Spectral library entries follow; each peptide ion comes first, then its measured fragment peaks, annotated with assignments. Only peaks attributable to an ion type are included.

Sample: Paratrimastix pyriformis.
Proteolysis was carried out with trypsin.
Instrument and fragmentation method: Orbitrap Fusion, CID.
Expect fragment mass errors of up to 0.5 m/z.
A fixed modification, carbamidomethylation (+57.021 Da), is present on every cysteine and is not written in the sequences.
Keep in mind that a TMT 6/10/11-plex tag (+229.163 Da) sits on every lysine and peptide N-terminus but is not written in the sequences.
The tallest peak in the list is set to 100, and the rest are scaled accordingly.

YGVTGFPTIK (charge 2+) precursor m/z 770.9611
Mz 365.3 Int 6 <a1>
Mz 376.3 Int 26 <y1>
Mz 377.2 Int 2 <y1 M+1>
Mz 393.3 Int 14 <b1>
Mz 450.3 Int 20 <b2>
Mz 489.4 Int 9 <y2>
Mz 521.3 Int 15 <a3>
Mz 549.4 Int 30 <b3>
Mz 550.2 Int 3 <b3 M+1>
Mz 590.4 Int 4 <y3>
Mz 622.4 Int 2 <a4>
Mz 650.3 Int 21 <b4>
Mz 651.4 Int 1 <b4 M+1>
Mz 669.5 Int 3 <y4-H2O>
Mz 687.6 Int 100 <y4>
Mz 707.4 Int 23 <b5>
Mz 761.9 Int 16 <precursor-H2O(2+)>
Mz 826.6 Int 26 <a6>
Mz 834.6 Int 16 <y5>
Mz 854.6 Int 67 <b6>
Mz 891.6 Int 30 <y6>
Mz 992.8 Int 47 <y7>
Mz 1034.6 Int 1 <b8-H2O>
Mz 1052.8 Int 10 <b8>
Mz 1091.7 Int 6 <y8>
Mz 1137.8 Int 4 <a9>
Mz 1147.7 Int 5 <b9-H2O>
Mz 1148.9 Int 28 <y9>
Mz 1165.7 Int 14 <b9>
Mz 1166.6 Int 2 <b9 M+1>
Confidence in the match: confident

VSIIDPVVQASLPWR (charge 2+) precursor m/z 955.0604
Mz 301.3 Int 5 <a1>
Mz 329.3 Int 10 <b1>
Mz 416.3 Int 19 <b2>
Mz 458.1 Int 10 <y3>
Mz 511.4 Int 6 <b3-H2O>
Mz 529.4 Int 10 <b3>
Mz 571.2 Int 4 <y4>
Mz 642.5 Int 13 <b4>
Mz 643.5 Int 5 <b4 M+1>
Mz 757.5 Int 100 <b5>
Mz 758.5 Int 52 <b5 M+1>
Mz 857.6 Int 6 <y7>
Mz 1152.7 Int 79 <y10>
Mz 1251.7 Int 4 <b10>
Mz 1267.9 Int 10 <y11>
Mz 1338.9 Int 6 <b11>
Mz 1380.8 Int 4 <y12>
Mz 1433.9 Int 5 <b12-H2O>
Mz 1581.0 Int 6 <y14>
Confidence in the match: confident